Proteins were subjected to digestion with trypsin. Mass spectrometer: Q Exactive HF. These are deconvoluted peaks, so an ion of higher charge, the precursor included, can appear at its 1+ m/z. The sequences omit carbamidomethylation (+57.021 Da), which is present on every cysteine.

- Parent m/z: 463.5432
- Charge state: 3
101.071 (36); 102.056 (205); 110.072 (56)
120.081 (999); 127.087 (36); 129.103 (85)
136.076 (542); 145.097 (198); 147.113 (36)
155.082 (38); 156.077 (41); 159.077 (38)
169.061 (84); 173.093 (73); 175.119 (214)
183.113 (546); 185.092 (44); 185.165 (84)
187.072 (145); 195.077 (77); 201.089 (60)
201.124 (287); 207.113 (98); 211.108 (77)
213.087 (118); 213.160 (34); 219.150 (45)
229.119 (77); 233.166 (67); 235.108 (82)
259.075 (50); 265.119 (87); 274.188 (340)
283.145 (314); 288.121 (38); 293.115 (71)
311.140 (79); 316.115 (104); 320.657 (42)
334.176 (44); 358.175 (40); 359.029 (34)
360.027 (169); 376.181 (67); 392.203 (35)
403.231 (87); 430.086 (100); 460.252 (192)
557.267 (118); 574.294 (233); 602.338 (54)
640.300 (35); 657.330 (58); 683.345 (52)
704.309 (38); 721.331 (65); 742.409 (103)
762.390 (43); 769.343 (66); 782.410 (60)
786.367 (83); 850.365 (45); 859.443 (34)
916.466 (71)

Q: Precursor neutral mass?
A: The value is 1387.608 Da, the product of (m/z − 1.00728) and 3.

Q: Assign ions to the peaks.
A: y1 +R = 175.119, y2 +V = 274.188, y3 +E = 403.231, y4 +G = 460.252, y5 +N = 574.294, y6 +M(ox) = 721.331, b2 +EV = 229.119, y5-NH3 = 557.267, y6-CH4SO = 657.330, y6-NH3 = 704.309, b2-H2O = 211.108, b3-H2O = 358.175, a1 = 102.056, a2 = 201.124, int GE-CO = 159.077, int GE-H2O = 169.061, int GE = 187.072, int YE-CO = 265.119, int FY-CO = 283.145, int YE = 293.115, int FY = 311.140, imm F = 120.081, imm Y = 136.076

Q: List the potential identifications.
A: EVFYEM(ox)NGEVR
P(correct): 0.99

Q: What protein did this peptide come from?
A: Pyruvate carboxylase (SMACR_05967, A0A8S8ZUM7), residues 1045 to 1055.

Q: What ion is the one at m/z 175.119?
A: m/z 175.119 = y1; the last residue (R), charge 1+.

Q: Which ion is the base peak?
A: At m/z 120.081: imm F, corresponding to the immonium ion of phenylalanine.

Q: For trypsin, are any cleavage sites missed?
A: Missed cleavages: none.